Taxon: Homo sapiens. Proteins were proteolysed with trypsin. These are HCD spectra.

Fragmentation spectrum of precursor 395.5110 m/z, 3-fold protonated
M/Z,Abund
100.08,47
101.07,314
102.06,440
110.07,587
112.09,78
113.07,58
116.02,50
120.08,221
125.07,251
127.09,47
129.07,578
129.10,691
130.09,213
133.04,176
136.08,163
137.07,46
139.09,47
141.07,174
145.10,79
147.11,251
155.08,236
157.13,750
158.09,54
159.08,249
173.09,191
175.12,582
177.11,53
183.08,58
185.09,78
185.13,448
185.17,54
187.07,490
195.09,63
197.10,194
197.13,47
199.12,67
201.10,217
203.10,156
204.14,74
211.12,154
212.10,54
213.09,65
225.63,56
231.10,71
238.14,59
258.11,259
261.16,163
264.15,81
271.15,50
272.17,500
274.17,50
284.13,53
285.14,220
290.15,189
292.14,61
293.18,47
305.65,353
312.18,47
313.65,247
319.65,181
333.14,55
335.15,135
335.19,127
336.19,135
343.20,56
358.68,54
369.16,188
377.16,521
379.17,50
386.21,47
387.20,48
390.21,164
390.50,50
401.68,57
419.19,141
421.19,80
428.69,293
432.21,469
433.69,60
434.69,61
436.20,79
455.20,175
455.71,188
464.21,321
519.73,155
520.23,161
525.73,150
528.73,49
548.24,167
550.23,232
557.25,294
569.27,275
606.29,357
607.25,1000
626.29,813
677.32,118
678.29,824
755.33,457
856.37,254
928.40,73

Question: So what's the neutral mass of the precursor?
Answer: The m/z less the proton mass (1.00728), all multiplied by 3, is 1183.511 Da.

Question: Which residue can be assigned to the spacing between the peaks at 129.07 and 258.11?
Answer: Difference 129.04, in line with glutamine (Q) with deamidation (residue mass 129.04).

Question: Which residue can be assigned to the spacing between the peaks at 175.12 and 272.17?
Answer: With a residue mass of 97.05, proline (P) matches the gap of 97.05.

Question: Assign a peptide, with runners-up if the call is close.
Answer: AGQ[+0.9840]ATEGHC[+57.0215]PR
Reliability: secure, 99%

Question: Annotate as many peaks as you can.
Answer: 101.07 [a2]; 102.06 [Imm-E]; 110.07 [Imm-H]; 112.09 [Imm-R-NH3]; 129.07 [b2]; 133.04 [Imm-C(cam)]; 158.09 [y1-NH3]; 175.12 [y1]; 258.11 [b3]; 272.17 [y2]; 285.14 [y4(2+)]; 313.65 [y5(2+)]; 369.16 [y6-H2O(2+)]; 377.16 [b8(2+)]; 428.69 [y7(2+)]; 432.21 [y3]; 455.20 [y8-H2O(2+)]; 455.71 [y8-H2O(2+)+i]; 464.21 [y8(2+)]; 519.73 [y9-H2O(2+)]; 520.23 [y9-H2O(2+)+i]; 528.73 [y9(2+)]; 548.24 [y10-H2O(2+)]; 557.25 [y10(2+)]; 569.27 [y4]; 626.29 [y5]; 755.33 [y6]; 856.37 [y7]
Looks chimeric with: LAGEC[+57.0215]GGK, 2+, precursor 396.19. Ions: 147.11 [y1]; 185.13 [b2]; 204.14 [y2]; 261.16 [y3]; 421.19 [y4]; 550.23 [y5]; 607.25 [y6]; 678.29 [y7]